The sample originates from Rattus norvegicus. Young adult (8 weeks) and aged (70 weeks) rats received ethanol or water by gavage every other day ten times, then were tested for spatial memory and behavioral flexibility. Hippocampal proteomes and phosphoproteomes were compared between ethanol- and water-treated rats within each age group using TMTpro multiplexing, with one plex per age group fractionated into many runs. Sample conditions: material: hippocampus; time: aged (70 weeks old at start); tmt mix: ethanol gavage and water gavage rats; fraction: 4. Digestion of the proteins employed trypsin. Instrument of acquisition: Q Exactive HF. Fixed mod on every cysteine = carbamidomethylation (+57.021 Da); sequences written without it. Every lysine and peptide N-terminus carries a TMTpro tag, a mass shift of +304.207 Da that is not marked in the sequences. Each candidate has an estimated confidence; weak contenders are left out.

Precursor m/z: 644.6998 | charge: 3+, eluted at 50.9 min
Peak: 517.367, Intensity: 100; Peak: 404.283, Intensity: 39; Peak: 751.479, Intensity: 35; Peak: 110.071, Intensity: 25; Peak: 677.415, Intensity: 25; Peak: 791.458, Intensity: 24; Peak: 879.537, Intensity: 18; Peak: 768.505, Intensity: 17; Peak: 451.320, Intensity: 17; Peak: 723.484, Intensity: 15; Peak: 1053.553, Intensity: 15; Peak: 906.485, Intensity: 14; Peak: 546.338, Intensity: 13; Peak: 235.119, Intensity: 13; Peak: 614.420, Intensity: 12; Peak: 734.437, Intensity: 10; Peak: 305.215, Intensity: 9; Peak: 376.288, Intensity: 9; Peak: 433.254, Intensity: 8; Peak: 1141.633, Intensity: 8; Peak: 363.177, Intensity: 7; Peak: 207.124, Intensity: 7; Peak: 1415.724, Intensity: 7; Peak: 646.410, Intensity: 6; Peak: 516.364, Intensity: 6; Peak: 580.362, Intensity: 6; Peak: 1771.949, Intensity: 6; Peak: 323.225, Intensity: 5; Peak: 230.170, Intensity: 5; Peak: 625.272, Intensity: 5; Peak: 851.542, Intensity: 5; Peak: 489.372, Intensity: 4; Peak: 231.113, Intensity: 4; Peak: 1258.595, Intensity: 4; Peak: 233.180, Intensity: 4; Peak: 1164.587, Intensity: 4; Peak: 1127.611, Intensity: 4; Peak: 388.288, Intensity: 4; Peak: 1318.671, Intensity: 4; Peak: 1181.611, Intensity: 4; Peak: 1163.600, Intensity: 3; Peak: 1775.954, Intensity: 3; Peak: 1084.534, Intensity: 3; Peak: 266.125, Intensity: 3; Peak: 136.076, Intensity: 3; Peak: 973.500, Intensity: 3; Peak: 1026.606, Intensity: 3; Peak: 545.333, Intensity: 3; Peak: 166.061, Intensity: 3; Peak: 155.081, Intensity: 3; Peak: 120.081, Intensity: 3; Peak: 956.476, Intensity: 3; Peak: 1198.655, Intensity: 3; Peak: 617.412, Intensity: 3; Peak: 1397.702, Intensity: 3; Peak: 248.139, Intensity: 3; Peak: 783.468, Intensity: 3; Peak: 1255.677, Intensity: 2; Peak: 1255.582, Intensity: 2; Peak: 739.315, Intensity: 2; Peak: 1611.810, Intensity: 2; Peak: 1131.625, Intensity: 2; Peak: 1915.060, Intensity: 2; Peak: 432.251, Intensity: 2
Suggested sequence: VIPHQFDGGPEK (99%)
Modified residues: only the fixed ones
Monoisotopic mass: 1931.0762 Da
Bonds covered: 11 of 11
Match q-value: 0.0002
Organism: Rattus norvegicus
Assigned peaks: 110.071: imm(H), 120.081: imm(F), 155.081: internal GP, 207.124: internal PH-CO, 235.119: internal PH, 266.125: internal HQ, 305.215: whole tag, 363.177: internal PHQ, 376.288: a1, 404.283: b1, 451.320: y1, 489.372: a2, 517.367: b2, 580.362: y2, 614.420: b3, 625.272: internal PHQFD, 677.415: y3, 723.484: a4, 734.437: y4, 751.479: b4, 791.458: y5, 851.542: a5, 879.537: b5, 906.485: y6, 1026.606: b6, 1053.553: y7, 1141.633: b7, 1163.600: y8-H2O, 1164.587: y8-NH3, 1181.611: y8, 1198.655: b8, 1255.677: b9, 1318.671: y9, 1397.702: y10-H2O, 1415.724: y10